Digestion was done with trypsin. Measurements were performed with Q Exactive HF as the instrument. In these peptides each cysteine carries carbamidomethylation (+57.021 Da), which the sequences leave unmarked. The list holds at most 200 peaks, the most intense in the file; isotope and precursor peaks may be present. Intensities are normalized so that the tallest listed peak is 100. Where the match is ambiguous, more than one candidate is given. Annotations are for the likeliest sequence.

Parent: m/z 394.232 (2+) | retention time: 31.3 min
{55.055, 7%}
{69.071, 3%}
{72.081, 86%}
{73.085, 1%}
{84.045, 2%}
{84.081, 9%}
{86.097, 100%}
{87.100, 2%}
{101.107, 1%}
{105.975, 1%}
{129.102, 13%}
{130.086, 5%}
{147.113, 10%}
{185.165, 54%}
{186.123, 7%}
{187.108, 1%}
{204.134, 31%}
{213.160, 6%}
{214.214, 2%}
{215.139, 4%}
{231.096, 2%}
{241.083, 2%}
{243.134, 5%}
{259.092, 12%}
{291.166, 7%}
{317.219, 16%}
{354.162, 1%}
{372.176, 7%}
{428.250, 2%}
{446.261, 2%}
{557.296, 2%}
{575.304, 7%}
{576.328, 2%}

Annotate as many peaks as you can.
[(86.10, "imm. L/I"), (72.08, "imm. V"), (185.17, "a2"), (204.13, "y2"), (317.22, "y3"), (129.10, "y1-H2O"), (259.09, "int EE"), (147.11, "y1"), (84.08, "imm. K-NH3"), (186.12, "y2-H2O"), (372.18, "int IEE"), (575.30, "y5"), (213.16, "b2"), (243.13, "int IE"), (130.09, "y1-NH3"), (215.14, "int IE-CO"), (428.25, "y4-H2O"), (557.30, "y5-H2O"), (231.10, "int EE-CO"), (84.05, "imm. E-H2O"), (87.10, "imm. L/I 13C"), (446.26, "y4"), (241.08, "int EE-H2O"), (187.11, "y2-NH3"), (73.09, "imm. V 13C"), (101.11, "imm. K")]

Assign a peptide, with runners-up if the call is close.
VIEEIGK [99%]

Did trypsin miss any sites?
Zero missed sites.

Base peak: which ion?
What appears at m/z 86.097 is imm. L/I, namely the immonium ion of leucine or isoleucine.

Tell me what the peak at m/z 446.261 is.
It is y4 at m/z 446.261: the last 4 residues (EIGK), charge 1+.

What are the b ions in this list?
b2.